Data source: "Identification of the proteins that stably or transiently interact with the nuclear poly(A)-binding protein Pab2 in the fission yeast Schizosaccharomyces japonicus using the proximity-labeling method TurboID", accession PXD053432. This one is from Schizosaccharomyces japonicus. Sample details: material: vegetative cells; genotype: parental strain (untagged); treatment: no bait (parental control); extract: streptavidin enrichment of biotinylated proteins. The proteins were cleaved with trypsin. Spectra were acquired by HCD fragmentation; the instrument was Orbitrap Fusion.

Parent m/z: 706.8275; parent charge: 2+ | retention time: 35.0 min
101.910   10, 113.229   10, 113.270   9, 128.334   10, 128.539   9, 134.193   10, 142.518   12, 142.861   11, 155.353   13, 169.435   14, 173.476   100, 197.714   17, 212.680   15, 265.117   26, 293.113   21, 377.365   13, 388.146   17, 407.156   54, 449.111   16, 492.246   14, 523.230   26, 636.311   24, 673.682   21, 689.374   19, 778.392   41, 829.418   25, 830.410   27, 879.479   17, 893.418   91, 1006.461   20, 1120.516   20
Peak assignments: 523.230 = y4, 636.311 = y5 +L, 778.392 = y7 +AA, 893.418 = y8 +D, 293.113 = b2 +YE, 407.156 = b3 +N, 829.418 = y8-CH4SO, 265.117 = a2
Best match: YENIDAALSM(+15.99)NR
Match probability: 99%
PTMs: oxidation on M10
Explained intensity: 42%
Source protein: Fatty acid synthase subunit alpha (fas2, B6K892)
Species: Schizosaccharomyces japonicus
Stretches of unproven order: Y1-E2, S9-R12